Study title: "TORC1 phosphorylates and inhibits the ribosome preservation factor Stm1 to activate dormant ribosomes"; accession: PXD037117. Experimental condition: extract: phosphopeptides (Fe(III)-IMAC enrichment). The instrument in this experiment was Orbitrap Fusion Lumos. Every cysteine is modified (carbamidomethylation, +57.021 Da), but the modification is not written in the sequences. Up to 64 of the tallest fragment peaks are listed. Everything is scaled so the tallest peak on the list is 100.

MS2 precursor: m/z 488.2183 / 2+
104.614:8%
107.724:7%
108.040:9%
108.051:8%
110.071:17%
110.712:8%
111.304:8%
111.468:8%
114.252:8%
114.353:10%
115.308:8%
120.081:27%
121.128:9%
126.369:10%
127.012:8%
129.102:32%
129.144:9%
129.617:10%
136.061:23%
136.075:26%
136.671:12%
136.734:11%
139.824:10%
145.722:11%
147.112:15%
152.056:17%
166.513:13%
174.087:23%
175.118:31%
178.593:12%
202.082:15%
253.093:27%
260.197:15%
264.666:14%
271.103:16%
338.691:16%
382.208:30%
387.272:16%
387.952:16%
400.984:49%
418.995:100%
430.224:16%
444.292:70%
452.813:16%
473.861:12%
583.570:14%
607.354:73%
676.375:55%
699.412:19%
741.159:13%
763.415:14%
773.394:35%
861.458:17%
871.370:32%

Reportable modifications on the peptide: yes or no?
Yes - phosphorylation on S3.

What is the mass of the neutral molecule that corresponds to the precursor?
The m/z less the proton mass (1.00728), all multiplied by 2, is 974.422 Da.

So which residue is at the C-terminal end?
Residue: arginine (R).

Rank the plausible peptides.
NSS[Phospho]YGVLR
Est. probability: 0.98
Lower-ranked matches: -

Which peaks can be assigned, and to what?
Imm-Y at 136.075, a2 at 174.087, y1 at 175.118, b2 at 202.082, b3-H3PO4 at 271.103, y6-H3PO4(2+) at 338.691, y7-H3PO4(2+) at 382.208, y3 at 387.272, y4 at 444.292, y5 at 607.354, y6-H3PO4 at 676.375, y7-H3PO4 at 763.415

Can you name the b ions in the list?
b2.

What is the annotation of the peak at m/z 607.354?
It is y5 at m/z 607.354: the last 5 residues (YGVLR), charge 1+.